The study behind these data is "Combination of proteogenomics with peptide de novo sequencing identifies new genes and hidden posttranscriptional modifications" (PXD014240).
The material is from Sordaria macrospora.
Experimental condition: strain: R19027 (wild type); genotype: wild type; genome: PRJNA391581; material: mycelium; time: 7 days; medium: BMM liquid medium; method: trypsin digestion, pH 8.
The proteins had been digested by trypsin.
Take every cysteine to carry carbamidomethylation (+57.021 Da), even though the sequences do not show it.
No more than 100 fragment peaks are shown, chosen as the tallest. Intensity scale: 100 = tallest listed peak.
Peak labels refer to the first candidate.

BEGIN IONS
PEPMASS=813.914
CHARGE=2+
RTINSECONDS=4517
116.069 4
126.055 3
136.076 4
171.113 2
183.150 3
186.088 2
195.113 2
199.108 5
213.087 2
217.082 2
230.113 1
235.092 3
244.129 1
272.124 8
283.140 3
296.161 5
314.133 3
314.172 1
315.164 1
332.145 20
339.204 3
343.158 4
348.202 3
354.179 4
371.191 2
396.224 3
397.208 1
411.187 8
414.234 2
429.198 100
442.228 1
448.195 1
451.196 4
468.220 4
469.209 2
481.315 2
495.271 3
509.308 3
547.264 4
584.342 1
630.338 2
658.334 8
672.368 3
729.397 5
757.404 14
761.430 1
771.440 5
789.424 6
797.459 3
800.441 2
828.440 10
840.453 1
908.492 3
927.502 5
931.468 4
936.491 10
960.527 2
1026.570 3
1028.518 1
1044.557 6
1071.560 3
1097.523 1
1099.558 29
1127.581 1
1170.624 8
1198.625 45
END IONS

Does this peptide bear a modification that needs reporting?
None.

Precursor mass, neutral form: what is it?
That works out to 1625.813 Da: (m/z − 1.00728) × 2.

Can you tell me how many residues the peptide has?
15 residues.

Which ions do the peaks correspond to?
235.092 y2 | 332.145 y3 | 429.198 y4 | 272.124 b3 | 371.191 b4 | 442.228 b5 | 789.424 b8 | 936.491 b9 | 1099.558 b10 | 1198.625 b11 | 217.082 y2-H2O | 314.133 y3-H2O | 411.187 y4-H2O | 244.129 a3 | 414.234 a5 | 761.430 a8 | 908.492 a9 | 1071.560 a10 | 1170.624 a11 | 171.113 internal VA | 195.113 internal PP | 199.108 internal PT | 296.161 internal PPT | 314.172 internal DVV | 348.202 internal PLH | 448.195 internal HFY | 495.271 internal PLHF | 547.264 internal HFYV | 658.334 internal PLHFY | 757.404 internal PLHFYV | 136.076 Y immonium

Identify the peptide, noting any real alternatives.
GDVVAPLHFYVPPTD
ID confidence: 99%

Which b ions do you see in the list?
b3, b4, b5, b8, b9, b10 and b11.